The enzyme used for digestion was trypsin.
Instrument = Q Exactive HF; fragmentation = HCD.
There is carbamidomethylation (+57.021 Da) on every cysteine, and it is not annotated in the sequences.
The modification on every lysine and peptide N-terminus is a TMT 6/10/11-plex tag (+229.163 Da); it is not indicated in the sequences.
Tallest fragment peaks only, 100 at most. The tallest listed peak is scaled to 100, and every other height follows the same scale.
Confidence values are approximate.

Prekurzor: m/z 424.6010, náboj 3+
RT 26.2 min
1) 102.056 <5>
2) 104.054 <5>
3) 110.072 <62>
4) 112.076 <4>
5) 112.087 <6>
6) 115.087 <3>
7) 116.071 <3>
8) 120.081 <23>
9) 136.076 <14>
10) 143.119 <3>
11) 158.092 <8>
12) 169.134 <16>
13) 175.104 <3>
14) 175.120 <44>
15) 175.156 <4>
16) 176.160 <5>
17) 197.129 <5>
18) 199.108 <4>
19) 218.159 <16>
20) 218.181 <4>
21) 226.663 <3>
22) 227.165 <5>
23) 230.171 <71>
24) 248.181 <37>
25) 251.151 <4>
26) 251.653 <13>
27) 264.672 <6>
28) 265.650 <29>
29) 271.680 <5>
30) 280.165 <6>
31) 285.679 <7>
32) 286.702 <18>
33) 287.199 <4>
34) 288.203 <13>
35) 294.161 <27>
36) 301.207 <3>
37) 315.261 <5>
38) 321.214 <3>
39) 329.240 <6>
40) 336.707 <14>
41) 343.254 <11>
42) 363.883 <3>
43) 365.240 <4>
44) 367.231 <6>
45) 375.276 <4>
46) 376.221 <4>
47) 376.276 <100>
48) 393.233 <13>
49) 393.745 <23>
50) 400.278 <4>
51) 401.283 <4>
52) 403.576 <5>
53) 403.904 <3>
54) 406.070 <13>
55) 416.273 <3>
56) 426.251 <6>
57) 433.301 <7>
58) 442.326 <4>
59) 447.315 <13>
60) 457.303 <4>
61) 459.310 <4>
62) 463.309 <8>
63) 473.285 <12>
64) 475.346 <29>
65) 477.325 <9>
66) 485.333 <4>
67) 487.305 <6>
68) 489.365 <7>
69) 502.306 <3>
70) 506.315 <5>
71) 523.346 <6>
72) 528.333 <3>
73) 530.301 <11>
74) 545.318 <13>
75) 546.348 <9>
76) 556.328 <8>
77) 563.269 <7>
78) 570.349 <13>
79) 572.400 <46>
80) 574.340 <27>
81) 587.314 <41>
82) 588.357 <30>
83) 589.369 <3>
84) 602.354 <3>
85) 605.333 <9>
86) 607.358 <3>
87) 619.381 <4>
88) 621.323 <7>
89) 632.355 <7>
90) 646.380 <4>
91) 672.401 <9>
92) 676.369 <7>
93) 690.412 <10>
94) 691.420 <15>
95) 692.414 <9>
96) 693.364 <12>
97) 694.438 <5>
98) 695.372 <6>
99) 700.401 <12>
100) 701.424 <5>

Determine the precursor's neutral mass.
Using (m/z − 1.00728) × 3, the mass is 1270.781 Da.

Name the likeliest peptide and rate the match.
{"YHGLPVK": "99%"}

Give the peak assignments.
376.276 y(1), 230.171 intact tag, 110.072 H immonium, 572.400 y(3), 587.314 b(3), 265.650 b(2) 2+, 475.346 y(2), 294.161 b(3) 2+, 286.702 y(3) 2+, 136.076 Y immonium, 393.233 b(1), 700.401 b(4), 530.301 b(2), 672.401 a(4), 365.240 a(1), 502.306 a(2)

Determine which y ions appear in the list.
y1, y2 and y3.

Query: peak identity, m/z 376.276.
Peak at m/z 376.276, assigned y(1): the last residue (K), charge 1+.